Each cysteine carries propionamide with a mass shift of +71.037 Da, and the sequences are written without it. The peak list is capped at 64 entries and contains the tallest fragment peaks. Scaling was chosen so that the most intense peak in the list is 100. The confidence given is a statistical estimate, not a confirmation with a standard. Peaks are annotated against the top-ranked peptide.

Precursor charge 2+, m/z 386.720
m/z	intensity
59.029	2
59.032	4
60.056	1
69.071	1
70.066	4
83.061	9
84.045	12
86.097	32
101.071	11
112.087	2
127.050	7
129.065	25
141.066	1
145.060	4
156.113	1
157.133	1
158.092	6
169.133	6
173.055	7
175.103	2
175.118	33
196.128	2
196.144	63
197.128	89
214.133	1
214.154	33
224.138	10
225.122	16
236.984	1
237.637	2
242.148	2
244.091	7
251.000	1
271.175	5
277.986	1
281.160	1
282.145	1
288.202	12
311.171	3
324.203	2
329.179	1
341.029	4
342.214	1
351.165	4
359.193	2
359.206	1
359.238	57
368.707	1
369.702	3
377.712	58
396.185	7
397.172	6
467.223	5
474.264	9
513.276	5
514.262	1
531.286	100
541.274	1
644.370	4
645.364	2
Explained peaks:
y1: 175.118
y2: 288.202
y3: 359.238
y4: 474.264
y4 2+: 237.637
y5: 531.286
y6: 644.370
b2: 242.148
y1-NH3: 158.092
y3-NH3: 342.214
y5-H2O: 513.276
y5-NH3: 514.262
b2-H2O: 224.138
b2-NH3: 225.122
b3-H2O: 281.160
b3-NH3: 282.145
b4-H2O: 396.185
b4-NH3: 397.172
b5-H2O: 467.223
a1: 101.071
a2: 214.154
a3: 271.175
p-H2O 2+: 377.712
internal GD-CO: 145.060
internal GD: 173.055
internal GDA: 244.091
Q-NH3 immonium: 84.045
L/I immonium: 86.097
R-NH3 immonium: 112.087
Peptide: QIGDALR, firm
PTMs: none | Molecular formula: C32H57N11O11 | Backbone bonds with an ion: 6 of 6 | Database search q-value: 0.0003 | Neutral mass: 771.425 Da

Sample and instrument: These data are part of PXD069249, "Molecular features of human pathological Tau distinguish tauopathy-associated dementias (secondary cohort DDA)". The sample material stems from Homo sapiens. Experimental condition: material: brain tissue, Brodmann area 39; extract: sarkosyl-insoluble fraction; clinical group: Pick's disease. Digestion was done with trypsin. How were the spectra acquired? On Q Exactive HF, using HCD.